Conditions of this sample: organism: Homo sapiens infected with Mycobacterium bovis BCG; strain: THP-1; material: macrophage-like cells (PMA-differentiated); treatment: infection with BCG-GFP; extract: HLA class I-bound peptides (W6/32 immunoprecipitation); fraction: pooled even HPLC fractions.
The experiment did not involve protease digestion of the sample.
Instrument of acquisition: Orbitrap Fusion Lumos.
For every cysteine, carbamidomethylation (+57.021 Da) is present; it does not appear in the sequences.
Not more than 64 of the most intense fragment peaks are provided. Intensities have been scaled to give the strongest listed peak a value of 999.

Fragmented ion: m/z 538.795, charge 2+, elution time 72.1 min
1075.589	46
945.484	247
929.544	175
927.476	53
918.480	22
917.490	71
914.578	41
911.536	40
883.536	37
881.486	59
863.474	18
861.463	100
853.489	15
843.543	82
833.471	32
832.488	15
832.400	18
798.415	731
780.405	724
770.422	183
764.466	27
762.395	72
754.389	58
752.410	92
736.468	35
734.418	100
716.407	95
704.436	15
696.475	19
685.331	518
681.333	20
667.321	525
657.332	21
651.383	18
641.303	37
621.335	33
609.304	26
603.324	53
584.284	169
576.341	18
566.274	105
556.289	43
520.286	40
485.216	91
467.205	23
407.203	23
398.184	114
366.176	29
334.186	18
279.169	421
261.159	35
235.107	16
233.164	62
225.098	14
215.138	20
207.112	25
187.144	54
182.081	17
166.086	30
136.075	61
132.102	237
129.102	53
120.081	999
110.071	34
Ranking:
#1 M(ox)LHSVTLFL (confidence 99%)
Modifications: oxidation on M1; Formula: C50H81N11O13S; Calculated mass: 1075.5736 Da; Share of listed intensity explained: 82%; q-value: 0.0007; Protein match: Secretory carrier-associated membrane protein 2 (SCAMP2, O15127); Observed mass: 1075.575 Da; Order taken from the database: L2-H3
Fragment annotation:
1075.589	46 n/a
945.484	247 b8
929.544	175 y8
927.476	53 b8-H2O
918.480	22 n/a
917.490	71 a8
914.578	41 n/a
911.536	40 y8-H2O
883.536	37 n/a
881.486	59 b8-CH4SO
863.474	18 n/a
861.463	100 n/a
853.489	15 n/a
843.543	82 n/a
833.471	32 n/a
832.488	15 n/a
832.400	18 n/a
798.415	731 b7
780.405	724 b7-H2O
770.422	183 a7
764.466	27 n/a
762.395	72 n/a
754.389	58 n/a
752.410	92 n/a
736.468	35 n/a
734.418	100 b7-CH4SO
716.407	95 n/a
704.436	15 n/a
696.475	19 n/a
685.331	518 b6
681.333	20 n/a
667.321	525 b6-H2O
657.332	21 a6
651.383	18 n/a
641.303	37 n/a
621.335	33 b6-CH4SO
609.304	26 n/a
603.324	53 n/a
584.284	169 b5
576.341	18 n/a
566.274	105 b5-H2O
556.289	43 a5
520.286	40 b5-CH4SO
485.216	91 b4
467.205	23 b4-H2O
407.203	23 n/a
398.184	114 b3
366.176	29 n/a
334.186	18 b3-CH4SO
279.169	421 y2
261.159	35 y2-H2O
235.107	16 n/a
233.164	62 n/a
225.098	14 int HS
215.138	20 int TL
207.112	25 n/a
187.144	54 int TL-CO
182.081	17 n/a
166.086	30 n/a
136.075	61 n/a
132.102	237 y1
129.102	53 n/a
120.081	999 imm. F
110.071	34 imm. H